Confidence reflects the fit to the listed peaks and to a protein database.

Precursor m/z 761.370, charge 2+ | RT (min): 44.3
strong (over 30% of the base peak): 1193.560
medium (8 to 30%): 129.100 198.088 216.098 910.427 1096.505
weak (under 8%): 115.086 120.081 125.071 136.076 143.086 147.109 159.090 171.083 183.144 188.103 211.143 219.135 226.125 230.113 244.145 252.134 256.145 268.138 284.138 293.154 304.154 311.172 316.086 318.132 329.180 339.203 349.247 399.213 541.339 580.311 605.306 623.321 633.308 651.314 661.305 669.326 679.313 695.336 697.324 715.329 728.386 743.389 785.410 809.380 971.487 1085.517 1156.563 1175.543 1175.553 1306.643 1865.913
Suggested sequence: NTLPWTNDYLER
Reliability: very high, 99%
Bonds covered: 7 of 11
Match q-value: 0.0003
Interpreted peaks: [(1193.56, "y9"), (910.43, "y7"), (216.10, "b2"), (1096.51, "y8"), (198.09, "b2-18"), (311.17, "b3-18"), (580.31, "y4"), (1306.64, "y10"), (188.10, "a2"), (809.38, "y6"), (284.14, "PW internal"), (1175.55, "y9-18"), (256.15, "PW-28 internal"), (329.18, "b3"), (159.09, "imm(W)"), (695.34, "y5"), (211.14, "LP internal"), (136.08, "imm(Y)")]

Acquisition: enzyme=trypsin.